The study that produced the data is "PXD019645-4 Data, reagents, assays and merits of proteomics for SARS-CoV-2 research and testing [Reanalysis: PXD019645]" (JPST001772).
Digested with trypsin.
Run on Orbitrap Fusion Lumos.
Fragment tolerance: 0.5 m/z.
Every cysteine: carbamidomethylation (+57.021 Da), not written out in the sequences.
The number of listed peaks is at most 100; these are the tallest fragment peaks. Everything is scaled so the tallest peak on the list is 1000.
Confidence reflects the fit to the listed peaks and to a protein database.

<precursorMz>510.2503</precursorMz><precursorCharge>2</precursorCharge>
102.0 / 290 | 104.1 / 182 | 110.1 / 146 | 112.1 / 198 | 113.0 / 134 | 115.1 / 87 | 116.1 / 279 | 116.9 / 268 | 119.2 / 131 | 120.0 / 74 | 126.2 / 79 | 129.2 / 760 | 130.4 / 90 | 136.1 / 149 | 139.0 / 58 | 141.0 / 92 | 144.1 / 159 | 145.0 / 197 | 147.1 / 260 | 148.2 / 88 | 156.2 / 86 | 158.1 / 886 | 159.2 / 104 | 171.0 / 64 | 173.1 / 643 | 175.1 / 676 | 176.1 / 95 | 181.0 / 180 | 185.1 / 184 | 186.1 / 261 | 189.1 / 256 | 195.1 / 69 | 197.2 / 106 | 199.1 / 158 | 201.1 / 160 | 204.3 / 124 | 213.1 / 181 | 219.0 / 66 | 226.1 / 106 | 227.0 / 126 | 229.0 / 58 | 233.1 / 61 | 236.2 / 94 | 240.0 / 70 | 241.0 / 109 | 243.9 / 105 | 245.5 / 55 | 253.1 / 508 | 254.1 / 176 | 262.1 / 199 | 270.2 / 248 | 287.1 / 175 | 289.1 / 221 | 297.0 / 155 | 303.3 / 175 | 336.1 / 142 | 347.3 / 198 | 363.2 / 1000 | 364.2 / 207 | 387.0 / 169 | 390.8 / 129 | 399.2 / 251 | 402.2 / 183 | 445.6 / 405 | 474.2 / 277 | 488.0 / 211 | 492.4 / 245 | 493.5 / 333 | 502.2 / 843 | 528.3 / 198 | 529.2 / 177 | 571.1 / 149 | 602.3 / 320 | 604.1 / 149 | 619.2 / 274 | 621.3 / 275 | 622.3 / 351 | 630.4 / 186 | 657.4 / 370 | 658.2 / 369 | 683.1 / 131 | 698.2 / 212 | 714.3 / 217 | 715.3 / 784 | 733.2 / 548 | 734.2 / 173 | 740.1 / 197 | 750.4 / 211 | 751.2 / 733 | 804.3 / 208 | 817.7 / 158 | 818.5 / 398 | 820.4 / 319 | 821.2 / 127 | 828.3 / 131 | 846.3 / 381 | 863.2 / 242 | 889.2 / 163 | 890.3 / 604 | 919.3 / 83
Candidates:
1. IREEEGMR	99%
Mods: none
Molecular formula: C40H70N14O15S
Monoisotopic mass: 1018.4866 Da
Bond coverage: 6 of 7
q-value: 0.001
Precursor neutral mass: 1018.486 Da
Residues the ladder does not order: I1-R2
Peak annotations: 104.1 [Imm-M]; 175.1 [y1]; 253.1 [b2-NH3]; 270.2 [b2]; 363.2 [y3]; 364.2 [y3 M+1]; 399.2 [b3]; 528.3 [b4]; 621.3 [y5]; 657.4 [b5]; 714.3 [b6]; 750.4 [y6]; 828.3 [b7-NH3]